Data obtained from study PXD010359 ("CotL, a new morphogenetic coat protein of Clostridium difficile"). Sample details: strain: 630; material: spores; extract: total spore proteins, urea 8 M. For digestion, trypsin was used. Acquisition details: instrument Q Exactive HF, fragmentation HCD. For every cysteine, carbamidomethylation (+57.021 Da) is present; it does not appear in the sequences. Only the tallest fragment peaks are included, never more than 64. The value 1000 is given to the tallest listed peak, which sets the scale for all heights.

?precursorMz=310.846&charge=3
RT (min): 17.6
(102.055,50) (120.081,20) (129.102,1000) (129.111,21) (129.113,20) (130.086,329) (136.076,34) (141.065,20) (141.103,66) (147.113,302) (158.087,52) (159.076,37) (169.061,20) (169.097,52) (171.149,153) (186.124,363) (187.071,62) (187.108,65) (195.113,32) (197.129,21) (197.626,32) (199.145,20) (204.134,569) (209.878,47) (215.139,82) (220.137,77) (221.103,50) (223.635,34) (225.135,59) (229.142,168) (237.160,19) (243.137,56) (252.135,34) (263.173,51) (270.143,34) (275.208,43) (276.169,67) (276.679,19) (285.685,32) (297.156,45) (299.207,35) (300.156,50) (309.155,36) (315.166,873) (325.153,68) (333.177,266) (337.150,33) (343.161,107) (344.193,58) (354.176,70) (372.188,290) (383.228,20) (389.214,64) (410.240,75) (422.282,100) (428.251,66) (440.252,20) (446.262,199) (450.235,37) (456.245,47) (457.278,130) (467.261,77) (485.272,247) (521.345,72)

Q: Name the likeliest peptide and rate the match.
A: GKGEILEGK (firm)

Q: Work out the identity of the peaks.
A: imm(E) = 102.055, y(1)-18 = 129.102, y(1)-17 = 130.086, y(1) = 147.113, y(3)-18(2+) = 158.087, int. GE-28 = 159.076, int. GE-18 = 169.061, b(2)-17 = 169.097, b(2) = 186.124, int. GE = 187.071, y(2)-17 = 187.108, y(2) = 204.134, y(4)(2+) = 223.635, b(3)-18 = 225.135, b(5)(2+) = 243.137, int. GEI = 300.156, y(3)-18 = 315.166, y(3) = 333.177, a(4) = 344.193, b(4)-18 = 354.176, b(4) = 372.188, y(4)-18 = 428.251, y(4) = 446.262, a(5) = 457.278, b(5)-18 = 467.261, b(5) = 485.272

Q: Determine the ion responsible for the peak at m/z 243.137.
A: Ion b(5)(2+) is the peak at m/z 243.137: the first 5 residues (GKGEI), charge 2+.

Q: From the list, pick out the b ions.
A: b2, b4 and b5.

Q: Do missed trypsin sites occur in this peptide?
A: 1: after K2.